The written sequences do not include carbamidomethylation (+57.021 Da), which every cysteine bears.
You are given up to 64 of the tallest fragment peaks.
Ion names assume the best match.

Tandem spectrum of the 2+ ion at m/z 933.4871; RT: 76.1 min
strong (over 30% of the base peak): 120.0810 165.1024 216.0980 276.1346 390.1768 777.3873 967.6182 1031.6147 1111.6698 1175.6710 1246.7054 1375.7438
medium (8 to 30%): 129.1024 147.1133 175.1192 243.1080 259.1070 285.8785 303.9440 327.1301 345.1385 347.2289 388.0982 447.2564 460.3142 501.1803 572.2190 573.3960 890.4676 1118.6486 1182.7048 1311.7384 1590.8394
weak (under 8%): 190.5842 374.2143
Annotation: 120.08 -> imm(F), 129.10 -> y(1)-H2O, 147.11 -> y(1), 216.10 -> internal NT, 243.11 -> internal QN, 259.11 -> b(2)-NH3, 276.13 -> b(2), 327.13 -> internal NTE-H2O, 345.14 -> internal NTE, 347.23 -> y(3), 390.18 -> b(3), 460.31 -> y(4), 573.40 -> y(5), 967.62 -> y(9)-CH4SO, 1031.61 -> y(9), 1111.67 -> y(11)-CH4SO, 1118.65 -> y(10), 1175.67 -> y(11), 1182.70 -> y(12)-CH4SO, 1246.71 -> y(12), 1375.74 -> y(13), 1590.84 -> y(15)
Candidate sequences: {"FQNTEAGSPTIM[Oxidation]LLSLK": "99%"}
Modified residues: oxidation on M12
Chemical formula: C82H136N20O27S
Monoisotopic mass: 1864.9605 Da
Error: -0.4 ppm
Species: Mus musculus
Neutral mass: 1864.960 Da

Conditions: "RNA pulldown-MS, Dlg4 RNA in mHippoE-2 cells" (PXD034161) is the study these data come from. Species of origin: Mus musculus. Experimental condition: strain: mHippoE-2; material: hippocampal cell line lysate; extract: RNA pulldown, streptavidin-agarose, biotin elution. Enzymatic digestion was performed using trypsin. Recorded on Q Exactive HF.